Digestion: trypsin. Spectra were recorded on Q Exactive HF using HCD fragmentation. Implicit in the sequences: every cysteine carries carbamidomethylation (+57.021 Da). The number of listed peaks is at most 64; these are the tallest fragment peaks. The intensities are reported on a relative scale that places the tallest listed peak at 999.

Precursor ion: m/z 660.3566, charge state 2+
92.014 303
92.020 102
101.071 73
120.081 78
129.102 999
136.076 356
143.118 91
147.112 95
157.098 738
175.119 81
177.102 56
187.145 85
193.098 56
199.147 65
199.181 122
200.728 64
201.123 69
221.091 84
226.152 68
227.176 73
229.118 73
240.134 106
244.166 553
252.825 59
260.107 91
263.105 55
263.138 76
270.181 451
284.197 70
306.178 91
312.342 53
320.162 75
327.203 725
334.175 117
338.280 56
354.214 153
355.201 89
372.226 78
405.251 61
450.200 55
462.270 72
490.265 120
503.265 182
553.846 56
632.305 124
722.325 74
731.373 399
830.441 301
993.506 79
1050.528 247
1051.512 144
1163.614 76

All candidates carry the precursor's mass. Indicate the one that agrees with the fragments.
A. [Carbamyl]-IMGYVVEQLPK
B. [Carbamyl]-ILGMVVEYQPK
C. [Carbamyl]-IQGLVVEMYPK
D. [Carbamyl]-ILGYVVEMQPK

D, namely [Carbamyl]-ILGYVVEMQPK.

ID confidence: 90%
What each peak is: 129.102 is a1, 157.098 is b1, 327.203 is b3, 244.166 is y2, 270.181 is b2, 731.373 is y6, 136.076 is Imm-Y, 830.441 is y7, 1050.528 is y9, 503.265 is y4, 354.214 is y3-H2O, 632.305 is y5, 490.265 is b4, 334.175 is int. LGY, 147.112 is y1, 260.107 is int. MQ, 355.201 is y3-NH3, 221.091 is int. GY, 993.506 is y8, 372.226 is y3, 1163.614 is y10, 263.138 is int. YV, 320.162 is int. GYV, 101.071 is Imm-Q, 229.118 is int. VE, 462.270 is a4, 201.123 is int. VE-CO, 193.098 is int. GY-CO